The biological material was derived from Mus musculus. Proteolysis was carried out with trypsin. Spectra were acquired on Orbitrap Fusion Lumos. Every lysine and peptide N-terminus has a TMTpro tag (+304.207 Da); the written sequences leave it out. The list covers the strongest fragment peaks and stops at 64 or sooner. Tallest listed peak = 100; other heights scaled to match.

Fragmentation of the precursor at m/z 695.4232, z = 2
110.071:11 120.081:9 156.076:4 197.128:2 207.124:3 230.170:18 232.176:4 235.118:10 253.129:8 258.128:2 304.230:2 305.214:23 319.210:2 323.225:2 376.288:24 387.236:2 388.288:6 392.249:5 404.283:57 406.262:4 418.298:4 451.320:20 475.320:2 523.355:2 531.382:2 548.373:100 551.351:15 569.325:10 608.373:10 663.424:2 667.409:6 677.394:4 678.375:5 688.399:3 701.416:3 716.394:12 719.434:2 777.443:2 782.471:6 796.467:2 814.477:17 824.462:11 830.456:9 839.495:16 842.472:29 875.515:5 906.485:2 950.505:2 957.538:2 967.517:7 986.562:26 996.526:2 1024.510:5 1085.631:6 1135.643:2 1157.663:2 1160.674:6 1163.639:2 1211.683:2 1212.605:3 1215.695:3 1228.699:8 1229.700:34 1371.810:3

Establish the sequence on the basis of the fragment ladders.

In neutral form, the 2+ precursor at m/z 695.4232 has a mass of 1388.832 Da.

y fragments, read from the C-terminus, starting with one water and one proton (19.018):
y1 451.320: +432.302 = K(+304.21)
y2 548.373: +97.053 = P
y4 782.471: +234.098 = a gap that may be A + Y, or F + S, or H + P (this step gives no order)
y5 839.495: +57.024 = G
y6 986.562: +147.067 = F
Mass difference, last y ion to MH+: 403.28 = V with the terminal +304.21

b series, reading in from the N-terminus, initial value a proton (1.007):
b1 404.283: +403.276 = V with the terminal +304.21
b2 551.351: +147.068 = F
b3 608.373: +57.022 = G
b5 842.472: +234.099 = a gap that may be A + Y, or F + S, or H + P (this step gives no order)
Delta (MH+ - H2O - last b): 529.36 = a gap that may be K(+304.21) + P (this step gives no order)

Result: VFG<gap 234.099>PK, incomplete where a mass is shown.

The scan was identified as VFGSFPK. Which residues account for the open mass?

The gap of 234.099 is SF, calculated 234.100.
The peptide's calculated mass is 1388.831 Da.

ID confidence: highly likely, 90%
Peak annotations: 451.320: y1, 548.373: y2, 782.471: y4, 839.495: y5, 986.562: y6, 404.283: b1, 551.351: b2, 608.373: b3, 842.472: b5, 677.394: b4-H2O, 824.462: b5-H2O, 376.288: a1, 523.355: a2, 814.477: a5, 120.081: imm. F, 305.214: cleaved tag